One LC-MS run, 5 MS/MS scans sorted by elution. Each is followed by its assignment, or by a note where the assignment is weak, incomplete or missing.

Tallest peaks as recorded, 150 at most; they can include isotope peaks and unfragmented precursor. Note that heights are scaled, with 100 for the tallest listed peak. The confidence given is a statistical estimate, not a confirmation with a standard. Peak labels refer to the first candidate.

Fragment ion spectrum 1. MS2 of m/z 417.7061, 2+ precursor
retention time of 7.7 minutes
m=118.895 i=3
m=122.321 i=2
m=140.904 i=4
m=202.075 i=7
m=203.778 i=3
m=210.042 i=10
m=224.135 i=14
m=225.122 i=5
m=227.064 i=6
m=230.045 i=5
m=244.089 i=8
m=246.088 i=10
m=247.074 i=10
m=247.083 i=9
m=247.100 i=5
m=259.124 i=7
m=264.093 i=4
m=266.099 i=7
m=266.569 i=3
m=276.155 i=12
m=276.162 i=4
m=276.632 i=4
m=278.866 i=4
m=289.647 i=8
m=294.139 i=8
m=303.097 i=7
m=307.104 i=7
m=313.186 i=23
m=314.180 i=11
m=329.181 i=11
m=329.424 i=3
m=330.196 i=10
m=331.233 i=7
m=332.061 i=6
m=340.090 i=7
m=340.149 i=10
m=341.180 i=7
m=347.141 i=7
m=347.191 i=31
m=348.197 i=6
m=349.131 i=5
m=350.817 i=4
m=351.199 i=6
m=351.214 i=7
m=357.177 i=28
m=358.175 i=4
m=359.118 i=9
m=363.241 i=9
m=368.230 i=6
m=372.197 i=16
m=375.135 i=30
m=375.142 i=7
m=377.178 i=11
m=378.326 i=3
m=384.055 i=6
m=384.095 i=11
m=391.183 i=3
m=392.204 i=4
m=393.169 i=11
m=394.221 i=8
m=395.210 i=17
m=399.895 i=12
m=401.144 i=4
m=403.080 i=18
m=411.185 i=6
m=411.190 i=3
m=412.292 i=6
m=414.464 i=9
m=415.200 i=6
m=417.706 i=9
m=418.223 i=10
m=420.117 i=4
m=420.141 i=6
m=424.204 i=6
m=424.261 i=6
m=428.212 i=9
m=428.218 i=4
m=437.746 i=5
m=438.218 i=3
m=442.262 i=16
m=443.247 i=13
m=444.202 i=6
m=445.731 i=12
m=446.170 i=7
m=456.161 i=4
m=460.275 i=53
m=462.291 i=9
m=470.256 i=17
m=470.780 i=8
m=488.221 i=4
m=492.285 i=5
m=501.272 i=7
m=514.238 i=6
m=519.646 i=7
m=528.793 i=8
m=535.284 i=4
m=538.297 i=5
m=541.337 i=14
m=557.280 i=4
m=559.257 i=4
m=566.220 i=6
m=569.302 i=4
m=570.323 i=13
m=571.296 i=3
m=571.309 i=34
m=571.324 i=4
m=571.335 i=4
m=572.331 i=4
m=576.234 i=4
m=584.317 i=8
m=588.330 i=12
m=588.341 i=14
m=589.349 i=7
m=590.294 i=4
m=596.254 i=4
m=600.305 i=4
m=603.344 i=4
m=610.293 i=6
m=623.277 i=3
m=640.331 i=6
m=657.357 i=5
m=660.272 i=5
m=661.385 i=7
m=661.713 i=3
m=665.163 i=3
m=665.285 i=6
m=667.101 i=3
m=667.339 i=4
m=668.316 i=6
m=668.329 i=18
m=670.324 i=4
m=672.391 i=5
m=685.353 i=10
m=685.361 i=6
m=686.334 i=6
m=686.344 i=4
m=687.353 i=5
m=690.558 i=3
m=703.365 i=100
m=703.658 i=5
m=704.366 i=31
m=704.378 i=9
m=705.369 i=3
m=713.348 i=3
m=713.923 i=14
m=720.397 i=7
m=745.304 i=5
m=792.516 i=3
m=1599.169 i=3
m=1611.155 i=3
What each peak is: 276.155 (y2) | 347.191 (y3) | 460.275 (y4) | 588.330 (y5) | 703.365 (y6) | 247.074 (b2) | 375.135 (b3) | 488.221 (b4) | 559.257 (b5) | 687.353 (b6) | 259.124 (y2-NH3) | 329.181 (y3-H2O) | 442.262 (y4-H2O) | 443.247 (y4-NH3) | 570.323 (y5-H2O) | 571.309 (y5-NH3) | 685.353 (y6-H2O) | 686.334 (y6-NH3) | 670.324 (b6-NH3) | 347.141 (a3) | 417.706 (parent++) | 313.186 (int QLA) | 357.177 (int DQL) | 428.212 (int DQLA) | 348.197 (y3 M+1) | 571.324 (y5-H2O M+1) | 704.366 (y6 M+1) | 705.369 (y6 M+2)
Peptide: MDQLAKE
Reliability: probable
Other contenders: none

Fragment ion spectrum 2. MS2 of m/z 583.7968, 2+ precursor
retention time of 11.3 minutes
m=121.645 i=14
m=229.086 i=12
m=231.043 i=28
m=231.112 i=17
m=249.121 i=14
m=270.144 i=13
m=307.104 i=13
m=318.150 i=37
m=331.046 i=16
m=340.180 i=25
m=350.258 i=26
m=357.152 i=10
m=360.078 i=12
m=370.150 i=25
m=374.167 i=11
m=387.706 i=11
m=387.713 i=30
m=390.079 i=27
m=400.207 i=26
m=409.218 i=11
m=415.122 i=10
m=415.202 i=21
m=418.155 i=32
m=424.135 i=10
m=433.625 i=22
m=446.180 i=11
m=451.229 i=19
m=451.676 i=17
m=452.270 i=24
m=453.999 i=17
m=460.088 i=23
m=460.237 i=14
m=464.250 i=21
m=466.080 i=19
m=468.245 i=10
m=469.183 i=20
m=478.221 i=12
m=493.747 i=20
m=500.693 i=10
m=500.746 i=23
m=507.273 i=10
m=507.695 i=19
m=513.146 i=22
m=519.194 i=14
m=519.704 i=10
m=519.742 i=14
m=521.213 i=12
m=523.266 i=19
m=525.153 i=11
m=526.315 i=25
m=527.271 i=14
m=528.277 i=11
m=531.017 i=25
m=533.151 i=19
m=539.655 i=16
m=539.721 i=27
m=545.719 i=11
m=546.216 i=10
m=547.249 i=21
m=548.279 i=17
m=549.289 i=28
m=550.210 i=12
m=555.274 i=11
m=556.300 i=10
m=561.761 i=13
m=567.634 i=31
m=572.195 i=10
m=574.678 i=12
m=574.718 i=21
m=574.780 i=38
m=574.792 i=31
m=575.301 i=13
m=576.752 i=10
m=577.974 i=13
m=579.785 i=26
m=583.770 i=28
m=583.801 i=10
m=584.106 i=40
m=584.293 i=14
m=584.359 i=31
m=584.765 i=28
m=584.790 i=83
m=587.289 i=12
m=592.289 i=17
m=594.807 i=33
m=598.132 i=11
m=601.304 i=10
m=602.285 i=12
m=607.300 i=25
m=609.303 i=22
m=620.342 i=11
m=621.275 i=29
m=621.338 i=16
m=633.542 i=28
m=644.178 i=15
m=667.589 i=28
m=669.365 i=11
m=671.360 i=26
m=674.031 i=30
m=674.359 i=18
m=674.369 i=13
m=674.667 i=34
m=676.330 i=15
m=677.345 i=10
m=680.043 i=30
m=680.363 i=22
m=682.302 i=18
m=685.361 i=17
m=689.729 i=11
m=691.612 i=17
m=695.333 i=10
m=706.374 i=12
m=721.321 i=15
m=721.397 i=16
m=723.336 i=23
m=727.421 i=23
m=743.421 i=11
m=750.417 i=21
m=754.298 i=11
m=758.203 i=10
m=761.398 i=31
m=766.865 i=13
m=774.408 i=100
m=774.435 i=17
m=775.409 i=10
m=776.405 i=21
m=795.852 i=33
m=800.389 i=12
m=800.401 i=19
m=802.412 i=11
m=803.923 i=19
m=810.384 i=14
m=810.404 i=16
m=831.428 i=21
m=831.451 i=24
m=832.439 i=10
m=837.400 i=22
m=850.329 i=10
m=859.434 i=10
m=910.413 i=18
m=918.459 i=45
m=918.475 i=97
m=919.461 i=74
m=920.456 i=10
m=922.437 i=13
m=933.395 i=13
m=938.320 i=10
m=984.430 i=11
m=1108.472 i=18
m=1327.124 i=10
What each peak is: 774.408 (y8) | 387.706 (y8++) | 831.428 (y9) | 918.459 (y10) | 249.121 (b2) | 547.249 (b6) | 231.112 (b2-H2O) | 574.792 (parent-H2O++) | 775.409 (y8 M+1) | 832.439 (y9 M+1)
Peptide: FTSGPGARISSS
Reliability: probable
Other contenders: none

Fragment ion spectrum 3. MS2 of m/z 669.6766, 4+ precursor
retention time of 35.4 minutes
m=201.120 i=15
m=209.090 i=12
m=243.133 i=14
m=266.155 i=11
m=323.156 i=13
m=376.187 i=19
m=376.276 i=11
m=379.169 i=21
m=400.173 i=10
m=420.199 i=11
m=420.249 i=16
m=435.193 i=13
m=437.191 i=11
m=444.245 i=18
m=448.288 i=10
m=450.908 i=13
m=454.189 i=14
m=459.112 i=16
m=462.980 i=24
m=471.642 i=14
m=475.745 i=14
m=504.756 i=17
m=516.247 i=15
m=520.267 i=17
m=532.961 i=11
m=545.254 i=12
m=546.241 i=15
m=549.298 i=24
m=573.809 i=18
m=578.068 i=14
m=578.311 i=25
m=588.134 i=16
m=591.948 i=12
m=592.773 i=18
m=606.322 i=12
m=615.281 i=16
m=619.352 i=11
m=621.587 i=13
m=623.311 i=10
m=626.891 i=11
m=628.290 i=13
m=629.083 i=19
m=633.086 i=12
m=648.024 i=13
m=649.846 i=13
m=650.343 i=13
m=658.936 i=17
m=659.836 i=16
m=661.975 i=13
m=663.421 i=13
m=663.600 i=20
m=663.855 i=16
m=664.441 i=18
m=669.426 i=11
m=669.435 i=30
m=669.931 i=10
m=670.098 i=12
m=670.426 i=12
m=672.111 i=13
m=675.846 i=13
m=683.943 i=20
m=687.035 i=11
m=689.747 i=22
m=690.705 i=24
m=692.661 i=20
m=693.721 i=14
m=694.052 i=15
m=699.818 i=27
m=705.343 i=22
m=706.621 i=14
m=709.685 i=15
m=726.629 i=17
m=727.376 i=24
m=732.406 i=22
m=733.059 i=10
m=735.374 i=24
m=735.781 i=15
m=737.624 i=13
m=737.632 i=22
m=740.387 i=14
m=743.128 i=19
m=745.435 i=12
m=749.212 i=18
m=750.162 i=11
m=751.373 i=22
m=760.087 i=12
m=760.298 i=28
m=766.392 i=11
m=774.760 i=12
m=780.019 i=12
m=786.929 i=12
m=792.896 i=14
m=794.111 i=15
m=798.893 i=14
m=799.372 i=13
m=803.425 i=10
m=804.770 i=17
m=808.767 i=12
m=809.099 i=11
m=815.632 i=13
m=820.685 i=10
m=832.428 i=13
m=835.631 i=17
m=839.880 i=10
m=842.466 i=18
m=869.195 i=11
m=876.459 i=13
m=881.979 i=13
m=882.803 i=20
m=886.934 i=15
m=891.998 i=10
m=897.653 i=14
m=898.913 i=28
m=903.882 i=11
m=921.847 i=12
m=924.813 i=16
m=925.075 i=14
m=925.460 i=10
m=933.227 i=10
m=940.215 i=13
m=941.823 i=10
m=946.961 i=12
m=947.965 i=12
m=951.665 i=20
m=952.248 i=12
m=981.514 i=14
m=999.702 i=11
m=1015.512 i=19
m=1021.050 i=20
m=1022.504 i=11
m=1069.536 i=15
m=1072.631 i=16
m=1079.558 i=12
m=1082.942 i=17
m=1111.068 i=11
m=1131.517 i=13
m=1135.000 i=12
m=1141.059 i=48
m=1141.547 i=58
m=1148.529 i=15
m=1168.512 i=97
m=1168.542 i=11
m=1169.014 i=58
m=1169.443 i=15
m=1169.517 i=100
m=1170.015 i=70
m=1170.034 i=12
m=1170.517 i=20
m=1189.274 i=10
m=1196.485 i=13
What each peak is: no assignments
Peptide: no reliable match

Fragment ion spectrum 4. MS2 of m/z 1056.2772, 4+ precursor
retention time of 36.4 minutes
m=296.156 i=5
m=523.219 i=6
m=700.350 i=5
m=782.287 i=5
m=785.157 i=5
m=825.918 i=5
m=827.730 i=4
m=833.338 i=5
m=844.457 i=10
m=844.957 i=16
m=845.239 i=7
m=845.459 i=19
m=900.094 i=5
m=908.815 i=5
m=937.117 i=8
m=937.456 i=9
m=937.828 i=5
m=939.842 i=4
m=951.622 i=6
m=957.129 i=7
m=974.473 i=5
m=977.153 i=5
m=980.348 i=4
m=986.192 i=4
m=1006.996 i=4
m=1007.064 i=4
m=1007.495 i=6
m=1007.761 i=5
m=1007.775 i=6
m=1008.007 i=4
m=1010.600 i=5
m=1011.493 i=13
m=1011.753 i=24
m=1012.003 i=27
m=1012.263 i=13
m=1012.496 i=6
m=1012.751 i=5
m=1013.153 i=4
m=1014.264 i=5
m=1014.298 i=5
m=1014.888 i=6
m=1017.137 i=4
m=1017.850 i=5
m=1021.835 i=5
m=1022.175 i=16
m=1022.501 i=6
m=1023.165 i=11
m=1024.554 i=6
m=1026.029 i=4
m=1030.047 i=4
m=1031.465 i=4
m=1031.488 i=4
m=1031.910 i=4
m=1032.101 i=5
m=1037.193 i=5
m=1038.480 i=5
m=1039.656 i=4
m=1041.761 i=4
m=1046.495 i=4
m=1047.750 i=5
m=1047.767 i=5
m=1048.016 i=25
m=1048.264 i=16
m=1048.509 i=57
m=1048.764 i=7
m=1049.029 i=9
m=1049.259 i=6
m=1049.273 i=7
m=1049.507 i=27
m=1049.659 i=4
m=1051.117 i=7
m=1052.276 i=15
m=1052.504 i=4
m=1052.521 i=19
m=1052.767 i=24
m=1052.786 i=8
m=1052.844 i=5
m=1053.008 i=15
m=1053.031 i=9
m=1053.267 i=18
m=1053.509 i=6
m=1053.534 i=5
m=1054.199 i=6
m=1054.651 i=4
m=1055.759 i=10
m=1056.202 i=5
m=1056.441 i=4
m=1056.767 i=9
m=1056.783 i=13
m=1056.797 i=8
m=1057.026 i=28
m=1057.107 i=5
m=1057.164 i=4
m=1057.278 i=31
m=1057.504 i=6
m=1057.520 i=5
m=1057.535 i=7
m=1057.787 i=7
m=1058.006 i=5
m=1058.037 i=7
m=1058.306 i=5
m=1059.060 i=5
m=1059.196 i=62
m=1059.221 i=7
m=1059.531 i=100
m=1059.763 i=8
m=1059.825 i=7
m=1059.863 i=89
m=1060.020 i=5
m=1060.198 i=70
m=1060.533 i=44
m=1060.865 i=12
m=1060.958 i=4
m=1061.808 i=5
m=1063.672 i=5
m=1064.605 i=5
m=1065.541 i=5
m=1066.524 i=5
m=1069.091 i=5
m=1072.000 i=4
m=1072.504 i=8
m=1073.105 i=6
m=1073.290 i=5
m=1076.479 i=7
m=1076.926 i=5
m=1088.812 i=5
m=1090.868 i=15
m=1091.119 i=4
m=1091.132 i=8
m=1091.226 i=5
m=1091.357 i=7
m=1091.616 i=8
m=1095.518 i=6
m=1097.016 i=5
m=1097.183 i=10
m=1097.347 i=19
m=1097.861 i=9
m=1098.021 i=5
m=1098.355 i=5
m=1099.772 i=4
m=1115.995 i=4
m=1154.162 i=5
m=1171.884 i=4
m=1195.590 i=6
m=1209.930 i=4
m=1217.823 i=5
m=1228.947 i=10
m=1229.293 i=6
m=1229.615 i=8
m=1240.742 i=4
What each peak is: no assignments
Peptide: unidentified

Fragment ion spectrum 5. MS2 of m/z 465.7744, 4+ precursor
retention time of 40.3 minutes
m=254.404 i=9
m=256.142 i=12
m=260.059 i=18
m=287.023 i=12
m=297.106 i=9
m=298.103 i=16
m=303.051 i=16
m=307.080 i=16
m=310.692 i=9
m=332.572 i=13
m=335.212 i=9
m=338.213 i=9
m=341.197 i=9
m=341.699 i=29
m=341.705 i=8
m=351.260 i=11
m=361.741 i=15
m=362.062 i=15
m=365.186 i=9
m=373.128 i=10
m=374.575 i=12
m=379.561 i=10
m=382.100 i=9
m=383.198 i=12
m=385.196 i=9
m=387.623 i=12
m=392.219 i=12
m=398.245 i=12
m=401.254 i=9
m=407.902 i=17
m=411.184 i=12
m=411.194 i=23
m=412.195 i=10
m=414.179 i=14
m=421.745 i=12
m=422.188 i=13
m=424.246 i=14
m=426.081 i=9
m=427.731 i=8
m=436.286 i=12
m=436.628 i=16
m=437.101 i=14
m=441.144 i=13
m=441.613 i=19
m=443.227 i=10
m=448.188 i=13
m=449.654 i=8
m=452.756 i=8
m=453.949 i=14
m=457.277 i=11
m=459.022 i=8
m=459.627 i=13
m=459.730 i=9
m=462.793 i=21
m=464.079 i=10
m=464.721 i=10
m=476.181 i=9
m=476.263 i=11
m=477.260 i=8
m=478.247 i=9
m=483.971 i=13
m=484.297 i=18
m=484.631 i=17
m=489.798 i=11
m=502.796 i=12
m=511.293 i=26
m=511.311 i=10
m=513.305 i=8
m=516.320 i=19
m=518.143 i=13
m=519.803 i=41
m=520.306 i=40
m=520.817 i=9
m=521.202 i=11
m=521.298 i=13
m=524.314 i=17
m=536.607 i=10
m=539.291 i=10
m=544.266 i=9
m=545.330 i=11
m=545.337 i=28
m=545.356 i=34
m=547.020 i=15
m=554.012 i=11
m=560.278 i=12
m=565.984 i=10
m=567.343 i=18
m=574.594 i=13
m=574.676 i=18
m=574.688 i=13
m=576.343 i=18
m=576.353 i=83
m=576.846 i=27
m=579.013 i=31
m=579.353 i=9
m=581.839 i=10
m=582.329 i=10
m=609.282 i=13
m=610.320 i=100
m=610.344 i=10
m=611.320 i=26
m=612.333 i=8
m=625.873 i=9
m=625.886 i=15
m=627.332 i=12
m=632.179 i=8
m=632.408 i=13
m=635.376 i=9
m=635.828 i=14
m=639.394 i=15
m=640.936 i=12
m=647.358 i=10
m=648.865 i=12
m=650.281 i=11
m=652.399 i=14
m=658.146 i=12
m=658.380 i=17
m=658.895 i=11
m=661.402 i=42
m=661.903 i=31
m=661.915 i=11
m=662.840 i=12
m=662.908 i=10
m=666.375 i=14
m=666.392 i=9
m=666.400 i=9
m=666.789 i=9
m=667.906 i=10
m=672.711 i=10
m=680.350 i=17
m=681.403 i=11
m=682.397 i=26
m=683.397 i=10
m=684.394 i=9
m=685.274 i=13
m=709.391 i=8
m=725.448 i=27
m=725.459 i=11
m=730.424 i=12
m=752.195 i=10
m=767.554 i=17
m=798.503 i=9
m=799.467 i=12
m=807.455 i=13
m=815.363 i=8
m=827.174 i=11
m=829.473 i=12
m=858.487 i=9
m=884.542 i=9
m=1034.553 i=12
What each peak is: no assignments
Peptide: unassigned

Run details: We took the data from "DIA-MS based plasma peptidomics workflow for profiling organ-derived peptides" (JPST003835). The origin of the sample is Mus musculus. The sample: material: pancreas; extract: endogenous peptide extract. Measurement was carried out with no protease digestion. Acquired on timsTOF HT.